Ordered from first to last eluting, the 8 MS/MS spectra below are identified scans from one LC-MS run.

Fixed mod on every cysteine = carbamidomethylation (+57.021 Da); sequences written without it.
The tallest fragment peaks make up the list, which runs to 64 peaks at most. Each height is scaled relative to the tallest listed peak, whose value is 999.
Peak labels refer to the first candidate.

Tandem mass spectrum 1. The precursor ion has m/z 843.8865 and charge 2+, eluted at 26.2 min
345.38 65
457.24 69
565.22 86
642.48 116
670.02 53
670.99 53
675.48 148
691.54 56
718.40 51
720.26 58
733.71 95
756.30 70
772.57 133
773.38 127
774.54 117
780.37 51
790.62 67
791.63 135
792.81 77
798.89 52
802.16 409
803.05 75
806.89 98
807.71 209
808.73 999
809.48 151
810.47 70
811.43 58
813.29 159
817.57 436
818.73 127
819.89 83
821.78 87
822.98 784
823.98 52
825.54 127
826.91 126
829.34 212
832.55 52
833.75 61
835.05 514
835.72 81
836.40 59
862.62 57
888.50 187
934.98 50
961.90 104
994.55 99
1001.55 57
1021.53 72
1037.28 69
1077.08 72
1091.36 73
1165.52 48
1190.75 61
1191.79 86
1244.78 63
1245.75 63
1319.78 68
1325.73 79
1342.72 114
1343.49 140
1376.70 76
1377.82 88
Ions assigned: 345.38 y3+, 675.48 y6+, 835.05 parent-H2O++, 888.50 y8+, 994.55 b9-H2O+, 1001.55 y9+, 1244.78 y11-H2O+, 1319.78 y12+, 1325.73 b12-NH3+, 1342.72 b12+, 1376.70 y13+
Top hit: M[+15.9949]YGGTCINVGCIPTK
Confidence in the match: 0.99
Elemental formula: C70H115N19O23S3
Precursor error: +0.5 ppm

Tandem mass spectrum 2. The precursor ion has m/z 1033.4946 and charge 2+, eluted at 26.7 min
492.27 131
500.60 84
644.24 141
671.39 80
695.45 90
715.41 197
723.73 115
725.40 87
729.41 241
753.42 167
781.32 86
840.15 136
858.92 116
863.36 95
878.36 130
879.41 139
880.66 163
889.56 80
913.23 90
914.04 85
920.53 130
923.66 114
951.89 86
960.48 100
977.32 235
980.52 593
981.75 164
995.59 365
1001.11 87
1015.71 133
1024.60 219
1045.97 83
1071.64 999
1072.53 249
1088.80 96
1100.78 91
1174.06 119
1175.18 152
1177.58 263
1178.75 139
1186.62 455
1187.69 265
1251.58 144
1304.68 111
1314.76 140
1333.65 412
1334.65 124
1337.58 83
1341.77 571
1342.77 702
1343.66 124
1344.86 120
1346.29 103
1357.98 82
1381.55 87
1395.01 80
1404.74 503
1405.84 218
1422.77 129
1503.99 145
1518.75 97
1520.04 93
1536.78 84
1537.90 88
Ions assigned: 492.27 b5+, 644.24 b7-H2O+, 715.41 b8-H2O+, 729.41 y6+, 880.66 b9+, 995.59 b10+, 1024.60 parent-H2O++, 1071.64 y9+, 1072.53 y9+ 13C, 1186.62 y10+, 1187.69 y10+ 13C, 1333.65 y11+, 1334.65 y11+ 13C, 1337.58 b13+, 1404.74 y12+, 1405.84 y12+ 13C, 1503.99 y13+, 1518.75 b15-H2O+, 1536.78 b15+, 1537.90 b15+ 13C
Top hit: FGTGEAVAFDNIDKAPEER
Confidence in the match: 0.90
Elemental formula: C90H136N24O32
Precursor error: -0.3 ppm

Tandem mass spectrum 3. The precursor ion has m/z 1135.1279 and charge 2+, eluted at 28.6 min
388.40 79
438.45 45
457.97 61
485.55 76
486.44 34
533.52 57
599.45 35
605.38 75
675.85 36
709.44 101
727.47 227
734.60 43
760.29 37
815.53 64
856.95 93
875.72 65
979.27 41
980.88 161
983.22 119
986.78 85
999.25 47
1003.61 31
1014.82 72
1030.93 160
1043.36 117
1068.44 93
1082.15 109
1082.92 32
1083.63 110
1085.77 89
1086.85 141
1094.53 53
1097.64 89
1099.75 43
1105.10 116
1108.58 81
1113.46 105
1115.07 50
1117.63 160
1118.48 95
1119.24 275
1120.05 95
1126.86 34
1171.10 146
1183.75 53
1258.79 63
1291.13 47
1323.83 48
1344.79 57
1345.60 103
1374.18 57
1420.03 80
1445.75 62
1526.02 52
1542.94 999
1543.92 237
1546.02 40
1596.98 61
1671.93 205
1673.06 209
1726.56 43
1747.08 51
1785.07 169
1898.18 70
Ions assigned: 388.40 y4+, 485.55 b5+, 486.44 b5+ 13C, 709.44 b7-H2O+, 727.47 b7+, 815.53 y9+, 999.25 y21++, 1086.85 y12+, 1323.83 b14-H2O+, 1344.79 y15+, 1445.75 y16+, 1526.02 y17-NH3+, 1542.94 y17+, 1543.92 y17+ 13C, 1596.98 a17+, 1671.93 y18+, 1673.06 y18+ 13C, 1785.07 y19+, 1898.18 y20+
Top hit: KGSVIIEPTSGNTGIGLASVAAAR
Confidence in the match: 0.90
Elemental formula: C97H169N29O33
Precursor error: -1.1 ppm

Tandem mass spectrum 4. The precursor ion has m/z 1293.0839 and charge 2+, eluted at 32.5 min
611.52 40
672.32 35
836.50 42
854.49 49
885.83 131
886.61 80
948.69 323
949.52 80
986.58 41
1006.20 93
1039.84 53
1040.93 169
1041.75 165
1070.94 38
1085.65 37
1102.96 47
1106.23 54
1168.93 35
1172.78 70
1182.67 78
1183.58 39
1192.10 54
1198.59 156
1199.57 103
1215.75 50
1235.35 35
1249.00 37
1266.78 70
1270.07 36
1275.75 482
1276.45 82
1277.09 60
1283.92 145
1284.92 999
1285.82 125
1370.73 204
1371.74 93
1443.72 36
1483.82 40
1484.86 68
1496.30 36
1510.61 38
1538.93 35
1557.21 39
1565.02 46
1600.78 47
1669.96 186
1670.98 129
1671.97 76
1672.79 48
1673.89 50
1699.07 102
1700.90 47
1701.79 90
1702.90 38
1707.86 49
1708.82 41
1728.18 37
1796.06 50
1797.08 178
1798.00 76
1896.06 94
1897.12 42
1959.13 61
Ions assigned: 611.52 y5+, 672.32 b6-H2O+, 836.50 y7-NH3+, 854.49 y17++, 948.69 y19++, 1006.20 y20++, 1085.65 b10-NH3+, 1172.78 y23++, 1182.67 y12+, 1183.58 y12+ 13C, 1198.59 b11-NH3+, 1199.57 b11-NH3+ 13C, 1215.75 b11+, 1266.78 y13-NH3+, 1283.92 y13+, 1370.73 y14+, 1371.74 y14+ 13C, 1443.72 b14-NH3+, 1483.82 y15+, 1707.86 y17+, 1708.82 y17+ 13C, 1896.06 y19+, 1897.12 y19+ 13C
Top hit: QLGFEDGMSHISTGGGASLEFMEGK
Confidence in the match: 0.90
Elemental formula: C110H169N29O39S2
Precursor error: -1.6 ppm
Protein: Phosphoglycerate kinase (pgk, A0ABT5URA6)

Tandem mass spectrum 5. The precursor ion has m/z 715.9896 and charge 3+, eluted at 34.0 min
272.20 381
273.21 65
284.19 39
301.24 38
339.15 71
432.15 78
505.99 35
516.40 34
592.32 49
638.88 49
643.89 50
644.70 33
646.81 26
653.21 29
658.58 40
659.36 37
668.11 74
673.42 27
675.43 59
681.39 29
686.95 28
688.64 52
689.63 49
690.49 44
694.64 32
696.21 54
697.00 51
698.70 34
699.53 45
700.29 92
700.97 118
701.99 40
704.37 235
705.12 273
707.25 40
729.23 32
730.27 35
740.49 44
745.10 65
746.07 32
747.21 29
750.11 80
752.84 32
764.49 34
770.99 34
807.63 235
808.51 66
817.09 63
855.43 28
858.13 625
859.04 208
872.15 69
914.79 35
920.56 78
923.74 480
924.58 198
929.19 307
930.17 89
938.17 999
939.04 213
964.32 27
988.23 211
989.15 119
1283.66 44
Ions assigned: 272.20 y2+, 301.24 b3+, 432.15 b4+, 643.89 y10++, 700.29 y11++, 730.27 b7-NH3+, 750.11 y12++, 807.63 y13++, 858.13 y14++, 923.74 y15++, 929.19 b16-H2O++, 938.17 b16++, 988.23 y16++, 1283.66 b11+
Top hit: GNEMTDVLM[+15.9949]EFPELHDPR
Confidence in the match: 0.99
Elemental formula: C91H140N24O32S2
Precursor error: -1.7 ppm

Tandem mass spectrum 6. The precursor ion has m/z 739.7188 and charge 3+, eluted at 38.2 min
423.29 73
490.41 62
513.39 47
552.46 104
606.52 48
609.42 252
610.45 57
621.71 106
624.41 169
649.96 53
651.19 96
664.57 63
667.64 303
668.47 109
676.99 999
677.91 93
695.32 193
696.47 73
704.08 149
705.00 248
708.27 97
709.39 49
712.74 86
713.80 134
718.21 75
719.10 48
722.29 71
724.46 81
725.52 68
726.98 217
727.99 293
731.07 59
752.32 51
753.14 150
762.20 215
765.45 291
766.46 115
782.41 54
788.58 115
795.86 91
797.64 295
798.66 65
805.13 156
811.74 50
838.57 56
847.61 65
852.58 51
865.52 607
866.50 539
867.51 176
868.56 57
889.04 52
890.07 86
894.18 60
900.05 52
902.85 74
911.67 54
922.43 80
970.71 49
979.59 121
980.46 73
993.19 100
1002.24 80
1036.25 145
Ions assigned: 423.29 y3+, 552.46 y4+, 609.42 y5+, 610.45 y5+ 13C, 624.41 b5+, 667.64 b14-H2O++, 676.99 y14++, 695.32 b6+, 696.47 b6+ 13C, 724.46 a7+ or y15-H2O++, 726.98 b15++, 752.32 b7+, 753.14 y16-H2O++, 762.20 y16++, 765.45 y7+, 766.46 y7+ 13C, 788.58 y17-H2O++, 797.64 y17++, 805.13 b17++, 865.52 b8+, 866.50 y8+, 867.51 y8+ 13C, 889.04 b19-H2O++, 922.43 b9+, 979.59 y9+, 980.46 y9+ 13C, 993.19 y20-H2O++, 1002.24 y20++, 1036.25 b21++
Top hit: VDYFVAGIGTGGTITGVGEYLK
Confidence in the match: 0.99
Elemental formula: C102H157N23O32
Precursor error: -0.9 ppm

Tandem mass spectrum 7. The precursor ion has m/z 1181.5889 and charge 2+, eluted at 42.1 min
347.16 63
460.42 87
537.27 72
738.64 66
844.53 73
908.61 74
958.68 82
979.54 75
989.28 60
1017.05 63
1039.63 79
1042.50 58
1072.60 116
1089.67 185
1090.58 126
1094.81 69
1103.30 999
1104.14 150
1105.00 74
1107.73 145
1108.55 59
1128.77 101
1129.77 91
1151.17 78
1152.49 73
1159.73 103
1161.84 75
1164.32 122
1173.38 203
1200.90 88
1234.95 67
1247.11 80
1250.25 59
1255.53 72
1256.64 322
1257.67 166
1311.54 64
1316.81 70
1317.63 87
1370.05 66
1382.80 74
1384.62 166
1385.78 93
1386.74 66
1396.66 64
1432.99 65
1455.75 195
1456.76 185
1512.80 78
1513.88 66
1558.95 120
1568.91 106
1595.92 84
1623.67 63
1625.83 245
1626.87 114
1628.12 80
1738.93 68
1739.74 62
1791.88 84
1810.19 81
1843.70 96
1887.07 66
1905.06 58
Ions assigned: 347.16 y3+, 460.42 y4+ or b5+, 844.53 y8+, 958.68 y9+, 1072.60 y10-NH3+, 1089.67 y10+, 1090.58 y10+ 13C, 1255.53 b13-H2O+, 1256.64 b13-NH3+, 1257.67 b13-NH3+ 13C, 1316.81 y12+, 1558.95 y14+
Top hit: GTPGFTGADLENLMNEAALLTAR
Confidence in the match: 0.90
Elemental formula: C101H164N28O35S
Precursor error: -0.1 ppm
Protein: ATP-dependent zinc metalloprotease FtsH (ftsH, A0AAC9QTL7)

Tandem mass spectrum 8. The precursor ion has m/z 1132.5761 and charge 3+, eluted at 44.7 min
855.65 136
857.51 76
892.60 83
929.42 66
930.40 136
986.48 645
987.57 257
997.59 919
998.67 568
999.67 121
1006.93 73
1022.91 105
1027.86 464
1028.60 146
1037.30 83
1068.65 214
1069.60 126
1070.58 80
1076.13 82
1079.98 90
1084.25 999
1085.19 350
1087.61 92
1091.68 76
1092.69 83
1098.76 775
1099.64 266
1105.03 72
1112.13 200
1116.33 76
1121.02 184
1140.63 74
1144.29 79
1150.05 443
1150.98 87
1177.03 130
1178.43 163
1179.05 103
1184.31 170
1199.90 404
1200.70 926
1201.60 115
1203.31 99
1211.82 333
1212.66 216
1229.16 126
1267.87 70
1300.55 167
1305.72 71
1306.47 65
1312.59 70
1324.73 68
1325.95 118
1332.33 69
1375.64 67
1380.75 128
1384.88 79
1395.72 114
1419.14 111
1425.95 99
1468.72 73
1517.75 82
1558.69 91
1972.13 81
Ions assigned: 855.65 b8+, 929.42 b17++, 997.59 y9+, 998.67 y9+ 13C, 1027.86 b19-H2O++, 1084.25 b20-H2O++, 1098.76 y10+, 1099.64 y10+ 13C, 1140.63 b11+, 1150.05 b21++, 1199.90 b22++, 1211.82 y11+, 1212.66 y11+ 13C, 1324.73 y12+, 1425.95 y13+, 1468.72 b14+
Top hit: LPEGVEMVMPGDNVEMEITLITPIAIEEGLR
Confidence in the match: 0.90
Elemental formula: C148H247N35O49S3
Precursor error: -0.3 ppm

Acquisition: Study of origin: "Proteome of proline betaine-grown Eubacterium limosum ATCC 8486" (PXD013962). Organism(s): Eubacterium limosum. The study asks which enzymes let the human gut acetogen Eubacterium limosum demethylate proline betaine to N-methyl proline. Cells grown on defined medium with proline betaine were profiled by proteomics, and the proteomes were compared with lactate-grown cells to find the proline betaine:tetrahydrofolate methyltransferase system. Conditions of this sample: strain: ATCC 8486; material: cells; medium: defined medium with 50 mM proline betaine; treatment: growth substrate proline betaine. The digestion used trypsin. What were the spectra measured on? Orbitrap Fusion. MS2 resolution: low (0.5 m/z tolerance).